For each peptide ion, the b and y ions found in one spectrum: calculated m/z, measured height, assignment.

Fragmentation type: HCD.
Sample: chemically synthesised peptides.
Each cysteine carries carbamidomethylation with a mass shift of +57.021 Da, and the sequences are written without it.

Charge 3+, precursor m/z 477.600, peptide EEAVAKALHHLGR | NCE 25
(175.119,82) [y1]  (232.140,67) [y2]  (241.645,337) [y4^2]  (259.092,140) [b2]  (310.175,92) [y5^2]  (330.130,80) [b3]  (345.224,148) [y3]  (366.717,32) [y6^2]  (402.235,170) [y7^2]  (429.198,32) [b4]
(466.283,241) [y8^2]  (475.259,27) [b9^2]  (482.283,295) [y4]  (501.801,811) [y9^2]  (543.788,20) [b10^2]  (551.336,357) [y10^2]  (586.854,999) [y11^2]  (600.330,19) [b11^2]  (619.342,109) [y5]  (628.330,65) [b6]
(628.841,18) [b12^2]  (651.375,105) [y12^2]  (732.426,52) [y6]  (803.464,52) [y7]  (1002.596,14) [y9]

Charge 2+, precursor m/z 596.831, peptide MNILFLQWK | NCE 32
(147.113,47) [y1]  (246.091,999) [b2]  (333.192,256) [y2]  (359.175,299) [b3]  (361.205,3) [y5^2]  (461.251,121) [y3]  (472.259,25) [b4]  (574.335,220) [y4]  (619.327,13) [b5]  (721.403,560) [y5]
(732.411,7) [b6]  (834.487,557) [y6]  (860.470,3) [b7]  (947.571,249) [y7]  (1061.614,122) [y8]

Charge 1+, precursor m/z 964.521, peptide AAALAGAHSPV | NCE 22
(215.139,3) [y2]  (302.171,4) [y3]  (327.203,3) [b4]  (439.230,165) [y4]  (455.261,12) [b6]  (510.267,18) [y5]  (526.298,45) [b7]  (567.289,73) [y6]  (638.326,48) [y7]  (663.357,308) [b8]
(750.389,999) [b9]  (751.410,26) [y8]  (822.447,22) [y9]  (847.442,13) [b10]

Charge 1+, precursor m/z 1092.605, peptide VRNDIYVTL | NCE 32
(233.150,49) [y2]  (256.177,117) [b2]  (370.220,71) [b3]  (485.247,999) [b4]  (598.331,193) [b5]  (761.394,161) [b6]  (860.462,165) [b7]  (961.510,114) [b8]

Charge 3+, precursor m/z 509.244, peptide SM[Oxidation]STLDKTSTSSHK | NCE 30
(147.113,74) [y1]  (235.075,206) [b2]  (322.107,19) [b3]  (374.185,31) [y7^2]  (438.233,48) [y8^2]  (458.236,59) [y4]  (495.746,22) [y9^2]  (552.288,111) [y10^2]  (559.283,107) [y5]  (602.812,130) [y11^2]
(646.315,999) [y6]  (646.328,999) [y12^2]  (690.309,18) [b13^2]  (719.846,29) [y13^2]  (747.363,138) [y7]  (875.458,52) [y8]  (990.485,66) [y9]

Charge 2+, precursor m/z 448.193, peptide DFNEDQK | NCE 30
(147.113,149) [y1]  (263.103,164) [b2]  (275.171,223) [y2]  (377.146,36) [b3]  (390.198,149) [y3]  (390.680,25) [y6^2]  (506.188,12) [b4]  (519.241,180) [y4]  (633.284,999) [y5]  (780.352,27) [y6]

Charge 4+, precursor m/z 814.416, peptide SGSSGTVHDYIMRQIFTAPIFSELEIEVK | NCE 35
(145.061,84) [b2]  (147.113,315) [y1]  (232.093,40) [b3]  (246.181,313) [y2]  (375.224,204) [y3]  (488.308,344) [y4]  (547.292,77) [y9^2]  (617.350,383) [y5]  (652.361,140) [y11^2]  (713.321,106) [b8]
(721.362,55) [b20^3]  (730.435,501) [y6]  (760.352,300) [b14^2]  (816.894,456) [b15^2]  (828.348,53) [b9]  (859.477,228) [y7]  (890.428,376) [b16^2]  (940.952,461) [b17^2]  (946.509,663) [y8]  (976.470,999) [b18^2]
(1024.997,157) [b19^2]  (1081.539,273) [b20^2]  (1093.578,516) [y9]  (1206.662,142) [y10]  (1303.714,86) [y11]

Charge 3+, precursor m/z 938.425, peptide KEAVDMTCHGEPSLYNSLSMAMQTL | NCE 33
(132.102,383) [y1]  (233.150,999) [y2]  (258.145,80) [b2]  (329.182,71) [b3]  (361.208,222) [y3]  (428.250,98) [b4]  (492.249,51) [y4]  (536.731,62) [b9^2]  (543.277,139) [b5]  (565.242,101) [b10^2]
(629.763,470) [b11^2]  (674.318,72) [b6]  (678.290,90) [b12^2]  (721.806,166) [b13^2]  (775.365,91) [b7]  (778.348,484) [b14^2]  (859.879,481) [b15^2]  (916.901,371) [b16^2]  (935.396,61) [b8]  (960.417,392) [b17^2]
(1016.959,192) [b18^2]  (1060.475,291) [b19^2]  (1072.455,85) [b9]  (1125.995,79) [b20^2]  (1161.514,274) [b21^2]  (1227.034,41) [b22^2]  (1258.519,236) [b11]

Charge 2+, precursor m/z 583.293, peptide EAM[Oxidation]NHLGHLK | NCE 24
(147.113,726) [y1]  (260.197,722) [y2]  (348.122,158) [b3]  (397.256,295) [y3]  (453.698,473) [b8^2]  (454.277,948) [y4]  (483.253,999) [y8^2]  (510.240,897) [b9^2]  (518.771,645) [y9^2]  (567.361,725) [y5]
(599.224,426) [b5]  (704.420,424) [y6]  (712.308,565) [b6]  (769.330,179) [b7]  (818.463,599) [y7]  (906.389,666) [b8]  (965.499,198) [y8]  (1019.473,769) [b9]